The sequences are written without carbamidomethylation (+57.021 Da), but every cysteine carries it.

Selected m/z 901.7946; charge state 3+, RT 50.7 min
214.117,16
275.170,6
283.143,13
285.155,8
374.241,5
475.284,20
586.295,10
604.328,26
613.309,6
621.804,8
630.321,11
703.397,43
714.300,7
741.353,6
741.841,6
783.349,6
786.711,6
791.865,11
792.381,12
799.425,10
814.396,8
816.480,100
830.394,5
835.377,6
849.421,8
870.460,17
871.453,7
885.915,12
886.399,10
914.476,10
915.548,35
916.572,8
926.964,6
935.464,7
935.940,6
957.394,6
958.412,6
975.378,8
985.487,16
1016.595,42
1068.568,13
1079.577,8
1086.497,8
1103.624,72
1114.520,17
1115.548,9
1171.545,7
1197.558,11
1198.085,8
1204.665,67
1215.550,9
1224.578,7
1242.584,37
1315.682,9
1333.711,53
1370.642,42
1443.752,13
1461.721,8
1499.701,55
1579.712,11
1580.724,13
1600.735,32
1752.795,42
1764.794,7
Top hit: VNATGDKLADEGAQETSTVIVETVQK, very strong, 99%
Calculated monoisotopic mass: 2702.3610 Da | Precursor error: +0.3 ppm | Intensity explained: 74% | Bond coverage: 19 of 25 | Neutral mass: 2702.362 Da | Order taken from the database: V1-N2, T4-L8, Q25-K26
Labelled peaks:
  816.480 y7
  1103.624 y10
  1204.665 y11
  1499.701 b15
  1333.711 y12
  703.397 y6
  1370.642 b14
  1016.595 y9
  1242.584 b13
  915.548 y8
  1600.735 b16
  604.328 y5
  475.284 y4
  870.460 b9
  1114.520 b11
  985.487 b10
  214.117 b2
  1443.752 y13-18
  885.915 b18-18^2
  791.865 b16-18^2
  799.425 b8
  886.399 b18-17^2
  1315.682 y12-18
  285.155 b3
  621.804 b13^2
  1224.578 b13-18
  1171.545 b12
  835.377 b17-18^2
  935.940 b19-17^2
  741.841 b15-17^2
  275.170 y2
  741.353 b15-18^2
  374.241 y3

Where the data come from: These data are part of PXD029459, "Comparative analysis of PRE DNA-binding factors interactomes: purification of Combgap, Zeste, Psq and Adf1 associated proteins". The sample analysed here came from Drosophila melanogaster. Affinity purification coupled to mass spectrometry was used to identify proteins associated with four Polycomb Response Element DNA-binding factors (Combgap, Psq, Zeste and Adf1) in Drosophila. Nuclear extracts from S2 cells were immunoprecipitated with polyclonal antibodies against each factor or with non-immune rabbit IgG as a control, each in triplicate. The sample: strain: S2 cells; material: nuclear extract; extract: immunoprecipitation eluate. Proteins were digested with trypsin. Mass spectrometer used: Orbitrap Fusion Lumos.